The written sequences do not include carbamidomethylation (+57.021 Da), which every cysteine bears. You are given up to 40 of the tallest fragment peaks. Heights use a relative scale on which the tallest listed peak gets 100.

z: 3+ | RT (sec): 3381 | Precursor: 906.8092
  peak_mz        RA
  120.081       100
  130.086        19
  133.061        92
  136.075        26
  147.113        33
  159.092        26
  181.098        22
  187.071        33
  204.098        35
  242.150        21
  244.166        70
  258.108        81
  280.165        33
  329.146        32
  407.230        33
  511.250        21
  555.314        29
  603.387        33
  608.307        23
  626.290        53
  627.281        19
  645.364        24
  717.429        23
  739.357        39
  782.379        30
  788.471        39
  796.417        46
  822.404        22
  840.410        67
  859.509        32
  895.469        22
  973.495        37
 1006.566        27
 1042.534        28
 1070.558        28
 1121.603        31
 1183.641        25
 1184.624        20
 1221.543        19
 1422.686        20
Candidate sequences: {"LGAALEPAEFALLDDADFAANPFLVK": "90%"}
Calculated mass: 2717.3952 Da | Precursor error: +3.9 ppm | Cleavages seen: 12 of 25 | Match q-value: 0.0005 | Order taken from the database: L1-A3, A4-E6, P7-A11, D14-A16, P22-V25
Annotation:
- F immonium, 120.081
- y(1)-NH3, 130.086
- y(1), 147.113
- b(3), 242.150
- b(6), 555.314
- y(5), 603.387
- y(6), 717.429
- y(7), 788.471
- y(8), 859.509
- y(9), 1006.566
- b(11), 1070.558
- y(10), 1121.603
- b(12), 1183.641
- y(13), 1422.686

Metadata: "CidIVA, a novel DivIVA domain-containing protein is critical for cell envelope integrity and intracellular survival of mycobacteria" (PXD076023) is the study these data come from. Recorded for this sample: organism: Mycobacterium smegmatis; material: cell lysate immunoprecipitate; treatment: anti-FLAG pull-down; time: 12 h growth. Proteins were subjected to digestion with trypsin. Acquisition details: instrument orbitrap, fragmentation HCD.